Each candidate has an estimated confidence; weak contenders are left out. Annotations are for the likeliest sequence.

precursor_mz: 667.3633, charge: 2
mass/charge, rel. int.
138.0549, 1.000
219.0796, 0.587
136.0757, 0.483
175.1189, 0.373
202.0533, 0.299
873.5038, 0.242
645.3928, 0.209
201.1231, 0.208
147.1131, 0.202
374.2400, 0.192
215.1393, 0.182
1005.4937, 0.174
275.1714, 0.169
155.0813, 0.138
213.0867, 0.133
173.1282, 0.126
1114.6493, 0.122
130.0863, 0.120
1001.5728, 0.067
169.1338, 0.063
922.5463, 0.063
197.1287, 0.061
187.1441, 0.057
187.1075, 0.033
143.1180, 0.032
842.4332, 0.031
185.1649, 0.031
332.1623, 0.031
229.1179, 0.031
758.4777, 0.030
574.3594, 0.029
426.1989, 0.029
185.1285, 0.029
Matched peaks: 130.0863 y1-NH3 | 147.1131 y1 | 173.1282 a2 | 201.1231 b2 | 332.1623 b3 | 574.3594 y5 | 645.3928 y6 | 873.5038 y8 | 1001.5728 y9
Likeliest peptide: VTMQQ(+0.98)VARTVAK with an M+1 precursor, 0.80; else VTMQ(+0.98)Q(+0.98)VARTVAK, 0.05
Source protein: Calcium uptake protein 1, mitochondrial (MICU1, Q9BPX6)
Protein's organism: Homo sapiens
Observed mass: 1332.712 Da (M+1 peak)

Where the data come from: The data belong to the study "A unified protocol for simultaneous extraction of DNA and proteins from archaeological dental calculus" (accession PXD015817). The sample was sourced from Homo sapiens. Sample conditions: material: archaeological dental calculus. The enzyme used for digestion was trypsin. Which instrument? Q Exactive.